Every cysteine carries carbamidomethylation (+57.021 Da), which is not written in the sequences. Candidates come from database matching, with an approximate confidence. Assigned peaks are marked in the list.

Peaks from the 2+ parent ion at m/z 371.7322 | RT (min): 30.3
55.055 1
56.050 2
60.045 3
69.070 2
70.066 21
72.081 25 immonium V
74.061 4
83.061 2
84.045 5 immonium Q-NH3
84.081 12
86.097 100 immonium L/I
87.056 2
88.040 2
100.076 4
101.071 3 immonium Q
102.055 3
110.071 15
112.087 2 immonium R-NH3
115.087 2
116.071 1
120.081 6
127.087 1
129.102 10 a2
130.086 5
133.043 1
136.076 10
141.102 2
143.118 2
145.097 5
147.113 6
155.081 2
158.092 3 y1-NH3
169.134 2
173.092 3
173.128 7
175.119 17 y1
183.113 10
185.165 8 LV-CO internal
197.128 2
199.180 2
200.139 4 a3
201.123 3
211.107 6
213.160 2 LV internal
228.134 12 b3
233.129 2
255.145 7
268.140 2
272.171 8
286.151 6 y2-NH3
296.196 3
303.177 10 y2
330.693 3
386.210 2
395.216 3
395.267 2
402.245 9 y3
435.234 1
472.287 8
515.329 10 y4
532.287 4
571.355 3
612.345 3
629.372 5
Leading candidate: VGALVQR
Probability: 0.85
Also possible: none of these (confidence 0.15)
PTMs: none
Chemical formula: C32H59N11O9
Monoisotopic mass: 741.4497 Da
Mass error: +0.2 ppm
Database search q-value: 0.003
Observed mass: 741.450 Da
Peptide ends: one end was not made by the enzyme
Order not fixed by the main ion series: V1-A3

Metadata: The sample under study is from Ovis aries. Sample conditions: strain: hair sheep. The proteins had been digested by trypsin. The measurements were made on Q Exactive Plus.